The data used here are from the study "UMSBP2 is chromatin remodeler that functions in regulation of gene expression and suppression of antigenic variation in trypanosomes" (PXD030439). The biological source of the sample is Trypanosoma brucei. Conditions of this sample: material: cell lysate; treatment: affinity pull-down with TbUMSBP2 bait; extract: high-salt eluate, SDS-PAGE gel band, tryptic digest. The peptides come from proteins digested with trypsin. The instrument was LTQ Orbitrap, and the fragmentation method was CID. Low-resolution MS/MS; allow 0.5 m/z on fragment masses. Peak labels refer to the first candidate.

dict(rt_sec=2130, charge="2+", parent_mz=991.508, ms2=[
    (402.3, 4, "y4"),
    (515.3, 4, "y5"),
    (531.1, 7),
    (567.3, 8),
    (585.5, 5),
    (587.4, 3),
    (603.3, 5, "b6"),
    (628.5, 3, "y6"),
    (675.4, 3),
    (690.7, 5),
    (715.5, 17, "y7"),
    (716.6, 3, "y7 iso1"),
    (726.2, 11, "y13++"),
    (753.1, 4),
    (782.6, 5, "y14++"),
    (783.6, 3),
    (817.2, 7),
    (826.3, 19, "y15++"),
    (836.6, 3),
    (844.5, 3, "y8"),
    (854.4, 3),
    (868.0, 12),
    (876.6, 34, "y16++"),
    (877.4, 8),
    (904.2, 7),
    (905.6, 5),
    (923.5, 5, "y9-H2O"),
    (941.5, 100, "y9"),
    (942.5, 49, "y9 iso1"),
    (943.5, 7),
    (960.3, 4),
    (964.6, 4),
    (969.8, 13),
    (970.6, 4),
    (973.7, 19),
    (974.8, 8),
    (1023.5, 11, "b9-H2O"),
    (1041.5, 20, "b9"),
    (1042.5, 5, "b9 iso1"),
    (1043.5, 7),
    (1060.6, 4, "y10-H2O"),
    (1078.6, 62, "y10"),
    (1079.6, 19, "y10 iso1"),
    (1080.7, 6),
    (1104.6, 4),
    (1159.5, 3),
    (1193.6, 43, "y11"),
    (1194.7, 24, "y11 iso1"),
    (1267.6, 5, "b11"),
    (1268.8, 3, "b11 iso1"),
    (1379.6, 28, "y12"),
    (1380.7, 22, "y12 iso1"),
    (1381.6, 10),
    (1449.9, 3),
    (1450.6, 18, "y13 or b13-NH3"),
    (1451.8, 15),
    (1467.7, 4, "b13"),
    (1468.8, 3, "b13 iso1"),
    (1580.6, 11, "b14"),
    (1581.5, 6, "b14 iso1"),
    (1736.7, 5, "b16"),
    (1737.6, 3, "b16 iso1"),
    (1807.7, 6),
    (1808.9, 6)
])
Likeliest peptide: TETSLAWDHPESLIGVAR
Confidence in the match: 99%
Mods: none
Elemental formula: C87H136N24O29
Calculated monoisotopic mass: 1980.9905 Da
Source protein: Cystathionine beta-synthase, putative (Tb11.02.5400, Q384R5)
Protein's organism: Trypanosoma brucei
Precursor neutral mass: 1981.001 Da
Residues the ladder does not order: T1-E2, G15-V16, A17-R18